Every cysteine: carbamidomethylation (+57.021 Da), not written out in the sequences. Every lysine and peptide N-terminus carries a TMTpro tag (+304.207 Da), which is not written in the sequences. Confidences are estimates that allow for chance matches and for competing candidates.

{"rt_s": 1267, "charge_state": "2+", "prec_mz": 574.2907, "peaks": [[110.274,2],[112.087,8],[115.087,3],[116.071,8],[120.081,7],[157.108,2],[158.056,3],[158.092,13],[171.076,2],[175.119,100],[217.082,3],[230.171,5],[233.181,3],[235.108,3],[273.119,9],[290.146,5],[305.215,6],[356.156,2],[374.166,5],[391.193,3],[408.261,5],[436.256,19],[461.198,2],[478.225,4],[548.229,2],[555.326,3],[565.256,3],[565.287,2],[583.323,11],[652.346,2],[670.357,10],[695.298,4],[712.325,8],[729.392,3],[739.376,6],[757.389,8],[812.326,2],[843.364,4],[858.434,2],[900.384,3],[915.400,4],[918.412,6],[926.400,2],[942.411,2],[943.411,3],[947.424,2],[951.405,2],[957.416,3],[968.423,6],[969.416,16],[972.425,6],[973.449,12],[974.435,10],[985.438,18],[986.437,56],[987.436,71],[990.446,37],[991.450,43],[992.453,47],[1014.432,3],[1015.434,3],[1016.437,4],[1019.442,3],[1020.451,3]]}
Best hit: MFSSTDR, 99%
PTMs: only the fixed ones
Elemental formula: C42[13C]7H79N11[15N]2O16S
Calculated mass: 1146.5664 Da
Explained intensity: 38%
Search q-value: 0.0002
Protein match: N-terminal kinase-like protein (SCYL1, Q96KG9)
Organism: Homo sapiens
Order taken from the database: none
Peak labels: 112.09 = imm(R-NH3), 120.08 = imm(F), 157.11 = y(1)-H2O, 158.09 = y(1)-NH3, 175.12 = y(1), 273.12 = y(2)-NH3, 290.15 = y(2), 305.22 = whole tag, 374.17 = y(3)-NH3, 391.19 = y(3), 408.26 = a(1), 436.26 = b(1), 461.20 = y(4)-NH3, 478.23 = y(4), 548.23 = y(5)-NH3, 555.33 = a(2), 565.26 = y(5), 565.29 = p-H2O 2+, 583.32 = b(2), 652.35 = b(3)-H2O, 670.36 = b(3), 695.30 = y(6)-NH3, 712.33 = y(6), 729.39 = a(4), 739.38 = b(4)-H2O, 757.39 = b(4), 858.43 = b(5)

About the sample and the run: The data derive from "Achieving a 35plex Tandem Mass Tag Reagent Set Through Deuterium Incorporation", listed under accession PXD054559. Sampled organism(s): Homo sapiens. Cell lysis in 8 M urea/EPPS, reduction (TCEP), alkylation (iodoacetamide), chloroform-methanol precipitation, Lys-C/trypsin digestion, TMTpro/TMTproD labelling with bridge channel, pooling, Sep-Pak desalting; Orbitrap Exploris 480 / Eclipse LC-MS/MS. Cleavage enzyme: trypsin. These are HCD spectra.